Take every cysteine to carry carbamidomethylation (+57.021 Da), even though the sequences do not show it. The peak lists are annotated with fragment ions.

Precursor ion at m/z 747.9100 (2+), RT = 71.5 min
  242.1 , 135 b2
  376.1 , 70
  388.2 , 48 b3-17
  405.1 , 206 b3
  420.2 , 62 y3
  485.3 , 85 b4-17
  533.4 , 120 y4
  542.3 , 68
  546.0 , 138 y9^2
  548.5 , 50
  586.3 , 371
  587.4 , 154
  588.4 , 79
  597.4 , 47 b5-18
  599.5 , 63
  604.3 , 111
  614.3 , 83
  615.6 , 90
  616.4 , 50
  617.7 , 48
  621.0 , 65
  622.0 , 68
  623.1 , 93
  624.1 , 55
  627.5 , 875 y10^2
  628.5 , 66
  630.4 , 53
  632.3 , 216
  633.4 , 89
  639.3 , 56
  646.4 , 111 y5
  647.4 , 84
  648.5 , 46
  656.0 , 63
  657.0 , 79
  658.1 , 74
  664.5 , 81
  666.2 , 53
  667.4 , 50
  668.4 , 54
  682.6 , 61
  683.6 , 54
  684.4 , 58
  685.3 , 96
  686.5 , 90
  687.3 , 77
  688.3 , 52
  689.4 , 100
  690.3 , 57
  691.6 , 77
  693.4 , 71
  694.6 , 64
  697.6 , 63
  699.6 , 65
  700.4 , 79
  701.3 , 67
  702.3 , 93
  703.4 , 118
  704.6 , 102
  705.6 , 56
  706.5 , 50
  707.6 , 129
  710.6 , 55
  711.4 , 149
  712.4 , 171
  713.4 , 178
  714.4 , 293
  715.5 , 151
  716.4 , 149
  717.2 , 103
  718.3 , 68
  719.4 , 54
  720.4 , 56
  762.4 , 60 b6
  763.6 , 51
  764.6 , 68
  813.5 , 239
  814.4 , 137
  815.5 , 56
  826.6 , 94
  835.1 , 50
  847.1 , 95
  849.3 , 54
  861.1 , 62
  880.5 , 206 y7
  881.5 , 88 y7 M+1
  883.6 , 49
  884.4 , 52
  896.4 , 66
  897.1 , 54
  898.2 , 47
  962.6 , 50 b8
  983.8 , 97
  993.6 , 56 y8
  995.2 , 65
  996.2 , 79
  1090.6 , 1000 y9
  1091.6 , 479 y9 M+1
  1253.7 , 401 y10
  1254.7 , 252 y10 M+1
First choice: LQYPIFSLLNMR
Assignment confidence: 99%
Other possibilities: none found
Modified residues: none
Chemical formula: C70H111N17O17S
Calculated mass: 1493.8065 Da
Error: -0.7 ppm
Share of listed intensity explained: 38%
Bonds covered: 8 of 11
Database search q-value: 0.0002
Residues whose order the peaks leave open: L1-Q2, N10-R12

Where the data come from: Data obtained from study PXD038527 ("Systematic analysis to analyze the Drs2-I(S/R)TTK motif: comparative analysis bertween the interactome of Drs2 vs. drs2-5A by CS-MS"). The specimen is from Saccharomyces cerevisiae. Experimental condition: material: cells; treatment: DSSO crosslinking 2.5 mM; extract: GFP-Trap pull-down. Enzyme used for proteolysis: trypsin. Acquired on LTQ Orbitrap Velos with CID. Fragment m/z values are accurate only to about 0.5.